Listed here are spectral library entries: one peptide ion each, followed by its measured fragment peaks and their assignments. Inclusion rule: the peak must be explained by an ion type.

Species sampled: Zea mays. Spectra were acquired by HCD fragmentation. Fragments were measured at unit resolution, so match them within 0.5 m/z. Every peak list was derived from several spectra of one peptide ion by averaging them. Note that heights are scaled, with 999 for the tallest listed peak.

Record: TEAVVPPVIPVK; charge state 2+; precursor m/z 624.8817
147.11=49 (y_1),
203.12=225 (a_2),
231.16=403 (b_2),
284.18=47 (b_3-H2O),
302.18=505 (b_3),
343.32=216 (y_3),
373.31=136 (a_4),
375.29=75 (y_7++),
383.23=55 (b_4-H2O),
401.26=255 (b_4),
402.25=30 (b_4 isotope),
456.39=67 (y_4),
472.35=31 (a_5),
482.33=43 (b_5-H2O),
500.34=28 (b_5),
652.54=73 (y_6),
653.53=16 (y_6 isotope),
676.51=47 (b_7-H2O),
731.58=44 (y_7-H2O),
749.59=999 (y_7),
750.57=222 (y_7 isotope),
848.69=223 (y_8),
849.64=62 (y_8 isotope),
947.66=95 (y_9),
948.66=26 (y_9 isotope),
1018.76=130 (y_10),
1019.69=54 (y_10 isotope)
Probability: 0.99

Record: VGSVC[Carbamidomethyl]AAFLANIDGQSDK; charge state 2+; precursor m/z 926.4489
262.22=80 (y_2),
475.31=124 (a_5),
534.35=793 (y_5),
535.32=184 (y_5 isotope),
546.33=132 (a_6),
649.40=527 (y_6),
675.41=118 (y_13++),
859.52=143 (y_8-NH3),
947.57=999 (y_9),
948.53=371 (y_9 isotope),
1043.63=148 (y_10-NH3),
1060.62=830 (y_10),
1061.62=337 (y_10 isotope),
1207.67=859 (y_11),
1208.67=455 (y_11 isotope),
1278.74=661 (y_12),
1279.73=343 (y_12 isotope),
1349.78=484 (y_13),
1350.77=260 (y_13 isotope),
1492.84=66 (y_14-NH3),
1509.81=428 (y_14),
1510.80=279 (y_14 isotope)
Probability: 0.99

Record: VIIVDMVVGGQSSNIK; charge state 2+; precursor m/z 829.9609
374.30=137 (y_3),
733.47=283 (y_7),
734.54=118 (y_7 isotope),
770.57=122 (b_7),
790.53=999 (y_8),
791.52=323 (y_8 isotope),
872.56=77 (y_9-NH3),
889.57=857 (y_9),
890.55=298 (y_9 isotope),
988.65=375 (y_10),
1119.74=223 (y_11),
1234.69=436 (y_12),
1235.71=223 (y_12 isotope),
1333.77=288 (y_13),
1334.78=171 (y_13 isotope),
1446.85=113 (y_14),
1447.90=69 (y_14 isotope)
Probability: 0.99

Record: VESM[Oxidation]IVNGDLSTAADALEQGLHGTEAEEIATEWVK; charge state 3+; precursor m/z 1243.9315
147.18=243 (y_1),
201.14=279 (a_2),
229.20=298 (b_2),
298.21=281 (b_3-H2O),
316.22=303 (b_3),
415.37=182 (y_3-NH3),
432.36=408 (y_3),
463.22=478 (b_4),
561.43=292 (y_4),
576.38=660 (b_5),
577.43=237 (b_5 isotope),
662.48=267 (y_5),
675.49=217 (b_6),
733.45=462 (y_6),
734.49=214 (y_6 isotope),
800.64=244 (y_14++),
846.55=332 (y_7),
1163.99=361 (y_21++),
1175.70=326 (y_10),
1176.65=185 (y_10 isotope),
1199.41=266 (y_22++),
1304.90=191 (b_26-H2O++ or y_11),
1329.07=999 (y_25++),
1442.99=322 (y_27++ or b_28++),
1462.92=759 (y_13),
1463.83=301 (y_13 isotope),
1471.60=745 (y_28++),
1578.17=834 (y_30++),
1599.94=259 (y_14),
1600.91=229 (y_14 isotope)
Probability: 0.99